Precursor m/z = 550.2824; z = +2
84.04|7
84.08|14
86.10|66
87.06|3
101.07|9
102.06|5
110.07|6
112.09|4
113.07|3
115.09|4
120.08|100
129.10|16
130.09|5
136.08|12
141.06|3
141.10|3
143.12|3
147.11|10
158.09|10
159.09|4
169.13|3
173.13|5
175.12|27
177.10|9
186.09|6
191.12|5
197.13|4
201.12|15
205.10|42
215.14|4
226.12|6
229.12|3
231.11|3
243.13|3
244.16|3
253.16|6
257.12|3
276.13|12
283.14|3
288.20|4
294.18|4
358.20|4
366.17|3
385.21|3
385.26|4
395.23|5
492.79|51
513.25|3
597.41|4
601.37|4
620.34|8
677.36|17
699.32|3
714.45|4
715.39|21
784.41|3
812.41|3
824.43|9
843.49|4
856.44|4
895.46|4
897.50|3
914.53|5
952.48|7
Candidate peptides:
1) FGAFGPQTFK: near certain, 99%
Calculated monoisotopic mass: 1098.5498 Da
Precursor error: +0.4 ppm
Bonds covered: 8 of 9
From protein: Uncharacterized protein (PHATRDRAFT_50256, B7GDH0)
Residues: 59-68
Fragment annotation:
mz,ion
147.11,y1
294.18,y2
395.23,y3
620.34,y5
677.36,y6
824.43,y7
895.46,y8
952.48,y9
205.10,b2
276.13,b3
129.10,y1-H2O
130.09,y1-NH3
177.10,a2
283.14,internal-GPQ
84.04,imm Q-NH3
84.08,imm K-NH3
101.07,imm Q
120.08,imm F

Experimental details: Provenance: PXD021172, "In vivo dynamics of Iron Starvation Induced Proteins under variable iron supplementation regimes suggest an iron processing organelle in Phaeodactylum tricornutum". Species sampled: Phaeodactylum tricornutum. Recorded for this sample: material: cells. The digest was prepared with trypsin. Data were collected on Q Exactive Plus.